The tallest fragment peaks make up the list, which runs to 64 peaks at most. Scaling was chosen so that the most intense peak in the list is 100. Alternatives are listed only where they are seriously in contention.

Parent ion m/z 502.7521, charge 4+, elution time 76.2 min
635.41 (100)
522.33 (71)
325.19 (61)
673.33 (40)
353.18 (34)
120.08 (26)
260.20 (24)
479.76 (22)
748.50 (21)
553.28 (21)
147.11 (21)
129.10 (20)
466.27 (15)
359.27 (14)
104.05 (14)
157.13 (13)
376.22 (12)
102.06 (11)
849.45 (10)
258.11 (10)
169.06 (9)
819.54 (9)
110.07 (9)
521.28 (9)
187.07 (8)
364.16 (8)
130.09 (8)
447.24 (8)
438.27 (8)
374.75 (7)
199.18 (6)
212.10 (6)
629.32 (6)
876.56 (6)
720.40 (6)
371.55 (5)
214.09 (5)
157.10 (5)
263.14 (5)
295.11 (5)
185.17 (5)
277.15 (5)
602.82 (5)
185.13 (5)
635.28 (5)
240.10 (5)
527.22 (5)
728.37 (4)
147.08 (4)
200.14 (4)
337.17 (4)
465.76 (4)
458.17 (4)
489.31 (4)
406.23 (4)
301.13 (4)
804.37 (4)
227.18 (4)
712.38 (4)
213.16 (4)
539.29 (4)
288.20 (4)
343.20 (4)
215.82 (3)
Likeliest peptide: GKHFELVFM[+15.9949]VMPEHYK (0.99)
Bond coverage: 8 of 15
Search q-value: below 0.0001
Precursor neutral mass: 2006.979 Da
Residues whose order the peaks leave open: G1-L6, P12-E13, H14-Y15
Annotated peaks:
147.11 → y1
447.24 → y3
673.33 → y5
337.17 → y5^2
804.37 → y6
712.38 → b6
406.23 → b7^2
479.76 → b8^2
553.28 → b9^2
602.82 → b10^2
129.10 → y1-18
130.09 → y1-17
147.08 → y2-17^2
364.16 → internal PEH
527.22 → internal PEHY
102.06 → imm E
104.05 → imm M
110.07 → imm H
120.08 → imm F
Probably co-isolated: EGAIIYVIK (2+, m/z 503.30): b2 187.07, b3 258.11, y2 260.20, y3 359.27, y4 522.33, y5 635.41, y6 748.50, y7 819.54, y8 876.56

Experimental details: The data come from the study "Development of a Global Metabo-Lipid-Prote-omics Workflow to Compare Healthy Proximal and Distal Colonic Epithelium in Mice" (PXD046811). Species: Mus musculus. Experimental condition: genotype: wild type; health: healthy. For digestion, trypsin was used. MS2 spectra: HCD, acquired on Q Exactive HF-X.